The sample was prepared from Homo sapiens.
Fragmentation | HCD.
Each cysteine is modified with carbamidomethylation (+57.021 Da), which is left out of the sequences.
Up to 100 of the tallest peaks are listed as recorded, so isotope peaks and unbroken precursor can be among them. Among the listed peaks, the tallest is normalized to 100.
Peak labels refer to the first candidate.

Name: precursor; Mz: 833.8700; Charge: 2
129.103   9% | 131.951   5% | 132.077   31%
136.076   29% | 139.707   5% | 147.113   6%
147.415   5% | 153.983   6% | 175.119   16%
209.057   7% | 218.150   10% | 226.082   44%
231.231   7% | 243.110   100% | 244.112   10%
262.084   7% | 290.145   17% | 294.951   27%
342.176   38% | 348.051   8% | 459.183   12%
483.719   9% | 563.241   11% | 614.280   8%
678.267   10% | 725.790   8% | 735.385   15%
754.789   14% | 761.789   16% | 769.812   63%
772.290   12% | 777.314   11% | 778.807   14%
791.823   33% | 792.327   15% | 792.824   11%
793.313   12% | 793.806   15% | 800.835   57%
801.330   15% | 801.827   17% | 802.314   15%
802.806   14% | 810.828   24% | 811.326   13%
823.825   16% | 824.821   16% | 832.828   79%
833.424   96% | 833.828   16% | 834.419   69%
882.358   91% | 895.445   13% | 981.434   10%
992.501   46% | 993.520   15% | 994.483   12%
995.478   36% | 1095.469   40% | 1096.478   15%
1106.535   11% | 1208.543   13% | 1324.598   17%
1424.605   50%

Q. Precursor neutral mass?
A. First m/z − 1.00728, then × 2: 1665.725 Da.

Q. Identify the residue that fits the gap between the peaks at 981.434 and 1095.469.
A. The gap amounts to 114.035; the matching residue is asparagine (N) at residue mass 114.043.

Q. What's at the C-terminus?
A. R = arginine.

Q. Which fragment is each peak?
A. 243.110 [b2], 882.358 [y8], 1424.605 [y13], 226.082 [b2-NH3], 1095.469 [y10], 290.145 [y2], 175.119 [y1], 1096.478 [y10 isotope], 1208.543 [y11], 459.183 [b4], 563.241 [y5], 678.267 [y6], 244.112 [b2 isotope], 981.434 [y9]

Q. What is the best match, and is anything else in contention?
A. NQTDINVGFDTGDDR (confident)

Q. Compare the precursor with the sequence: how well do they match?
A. The theoretical m/z is 833.8688, which gives an error of +1.4 ppm.

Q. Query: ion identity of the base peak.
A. That's b2 at m/z 243.110, in other words the first 2 residues (NQ), charge 1+.